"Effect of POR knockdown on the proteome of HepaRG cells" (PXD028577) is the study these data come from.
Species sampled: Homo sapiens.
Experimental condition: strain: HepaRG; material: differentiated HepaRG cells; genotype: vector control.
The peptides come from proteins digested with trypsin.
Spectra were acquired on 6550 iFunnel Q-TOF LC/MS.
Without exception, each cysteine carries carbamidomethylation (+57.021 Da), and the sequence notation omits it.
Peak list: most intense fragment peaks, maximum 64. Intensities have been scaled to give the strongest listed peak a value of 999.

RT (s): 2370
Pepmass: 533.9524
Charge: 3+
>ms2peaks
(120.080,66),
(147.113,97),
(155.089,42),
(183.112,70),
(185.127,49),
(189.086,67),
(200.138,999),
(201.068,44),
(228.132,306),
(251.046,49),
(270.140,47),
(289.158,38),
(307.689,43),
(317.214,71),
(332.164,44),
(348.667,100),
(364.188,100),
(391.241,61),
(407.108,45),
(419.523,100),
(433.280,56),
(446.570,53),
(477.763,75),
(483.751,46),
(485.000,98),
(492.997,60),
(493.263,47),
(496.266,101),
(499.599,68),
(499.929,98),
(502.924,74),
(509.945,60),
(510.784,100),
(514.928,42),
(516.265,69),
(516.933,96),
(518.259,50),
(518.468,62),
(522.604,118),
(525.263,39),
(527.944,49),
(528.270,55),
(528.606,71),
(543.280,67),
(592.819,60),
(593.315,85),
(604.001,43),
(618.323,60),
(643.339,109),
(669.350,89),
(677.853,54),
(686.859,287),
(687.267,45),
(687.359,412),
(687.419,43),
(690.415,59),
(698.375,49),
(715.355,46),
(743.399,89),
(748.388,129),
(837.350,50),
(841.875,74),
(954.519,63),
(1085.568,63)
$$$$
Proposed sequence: NLSTVMDEIHTVLK
Confidence: secure
Elemental formula: C69H118N18O23S
Calculated monoisotopic mass: 1598.8338 Da
Explained intensity: 50%
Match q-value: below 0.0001
Source protein: Cell division cycle and apoptosis regulator protein 1 (CCAR1, Q8IX12)
Species: Homo sapiens
Order not fixed by the main ion series: D7-L13
Fragment assignments: 200.138 is a2, 687.359 is y12++ isotope, 228.132 is b2, 686.859 is y12++, 643.339 is y11++, 147.113 is y1, 743.399 is y13++, 593.315 is y10++ isotope, 477.763 is y8++, 528.606 is parent-NH3+++ isotope, 543.280 is y9++, 954.519 is y8, 1085.568 is y9, 592.819 is y10++, 528.270 is parent-NH3+++, 677.853 is y12-H2O++, 527.944 is parent-H2O+++, 332.164 is int TVM